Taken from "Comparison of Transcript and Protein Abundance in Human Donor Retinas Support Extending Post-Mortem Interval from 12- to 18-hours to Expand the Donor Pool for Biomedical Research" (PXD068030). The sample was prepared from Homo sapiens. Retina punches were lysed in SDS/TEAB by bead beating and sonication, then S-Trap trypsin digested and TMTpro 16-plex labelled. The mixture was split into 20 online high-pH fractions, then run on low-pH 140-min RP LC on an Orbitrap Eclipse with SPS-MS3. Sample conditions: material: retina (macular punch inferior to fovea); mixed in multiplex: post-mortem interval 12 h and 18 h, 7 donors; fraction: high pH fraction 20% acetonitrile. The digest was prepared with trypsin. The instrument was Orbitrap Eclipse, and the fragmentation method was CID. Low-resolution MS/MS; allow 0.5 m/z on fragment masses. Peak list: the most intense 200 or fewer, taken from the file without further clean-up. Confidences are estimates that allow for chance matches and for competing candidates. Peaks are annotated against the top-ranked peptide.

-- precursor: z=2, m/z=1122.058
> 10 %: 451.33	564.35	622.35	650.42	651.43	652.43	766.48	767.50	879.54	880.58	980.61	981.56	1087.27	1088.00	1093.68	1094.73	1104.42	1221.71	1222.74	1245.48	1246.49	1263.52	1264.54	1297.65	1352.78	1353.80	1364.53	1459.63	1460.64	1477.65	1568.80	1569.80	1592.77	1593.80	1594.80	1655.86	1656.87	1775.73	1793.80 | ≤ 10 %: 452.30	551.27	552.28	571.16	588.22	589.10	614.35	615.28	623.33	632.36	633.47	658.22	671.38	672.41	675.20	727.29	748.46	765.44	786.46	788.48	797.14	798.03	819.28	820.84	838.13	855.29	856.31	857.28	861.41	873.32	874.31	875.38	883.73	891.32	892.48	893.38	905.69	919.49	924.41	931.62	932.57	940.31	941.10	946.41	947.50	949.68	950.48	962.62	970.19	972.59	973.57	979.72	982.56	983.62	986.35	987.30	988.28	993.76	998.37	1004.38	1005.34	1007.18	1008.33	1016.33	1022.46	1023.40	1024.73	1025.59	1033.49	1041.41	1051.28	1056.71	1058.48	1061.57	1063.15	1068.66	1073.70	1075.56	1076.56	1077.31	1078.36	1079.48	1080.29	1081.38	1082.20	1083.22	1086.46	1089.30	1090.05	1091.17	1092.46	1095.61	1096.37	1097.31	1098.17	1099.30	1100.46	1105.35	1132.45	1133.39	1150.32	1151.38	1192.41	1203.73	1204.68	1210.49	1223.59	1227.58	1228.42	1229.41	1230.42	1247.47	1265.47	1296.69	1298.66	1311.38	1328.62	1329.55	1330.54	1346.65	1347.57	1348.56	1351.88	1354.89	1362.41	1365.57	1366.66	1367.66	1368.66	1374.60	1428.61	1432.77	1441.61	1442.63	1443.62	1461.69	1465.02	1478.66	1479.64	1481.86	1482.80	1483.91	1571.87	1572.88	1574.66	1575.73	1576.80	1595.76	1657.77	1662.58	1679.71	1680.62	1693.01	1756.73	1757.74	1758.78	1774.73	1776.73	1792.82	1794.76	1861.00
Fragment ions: 451.33 is y1, 452.30 is y1 13C, 564.35 is y2, 571.16 is b5-NH3, 588.22 is b5, 589.10 is b5 13C, 651.43 is y3, 652.43 is y3 13C, 658.22 is b6-NH3, 675.20 is b6, 748.46 is y4-H2O, 766.48 is y4, 767.50 is y4 13C, 873.32 is b8-H2O, 874.31 is b8-NH3, 875.38 is b8-NH3 13C, 879.54 is y5, 880.58 is y5 13C, 891.32 is b8, 962.62 is y6-H2O, 980.61 is y6, 981.56 is y6 13C, 1004.38 is b9-H2O, 1005.34 is b9-NH3, 1022.46 is b9, 1023.40 is b9 13C, 1093.68 is y7, 1094.73 is y7 13C, 1132.45 is b10-H2O, 1133.39 is b10-NH3, 1203.73 is y8-H2O, 1204.68 is y8-NH3, 1221.71 is y8, 1222.74 is y8 13C, 1245.48 is b11-H2O, 1263.52 is b11, 1264.54 is b11 13C, 1346.65 is b12-H2O, 1347.57 is b12-NH3, 1348.56 is b12-NH3 13C, 1352.78 is y9, 1353.80 is y9 13C, 1364.53 is b12, 1365.57 is b12 13C, 1459.63 is b13-H2O, 1460.64 is b13-NH3, 1461.69 is b13-NH3 13C, 1477.65 is b13, 1478.66 is b13 13C, 1481.86 is y10, 1482.80 is y10 13C, 1568.80 is y11, 1569.80 is y11 13C, 1574.66 is b14-H2O, 1592.77 is b14, 1655.86 is y12, 1679.71 is b15, 1680.62 is b15 13C, 1774.73 is b16-H2O, 1775.73 is b16-NH3, 1776.73 is b16-NH3 13C, 1792.82 is b16, 1793.80 is b16 13C
Candidates, best first: {"TEDNQSSEMQLTIDSLK[TMTpro]": "99%"}
Calculated monoisotopic mass: 2242.0959 Da
Explained intensity: 52%
Cleavages seen: 12 of 16
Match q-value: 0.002
Protein match: Soluble lamin-associated protein of 75 kDa (FAM169A, Q9Y6X4)
Precursor neutral mass: 2242.101 Da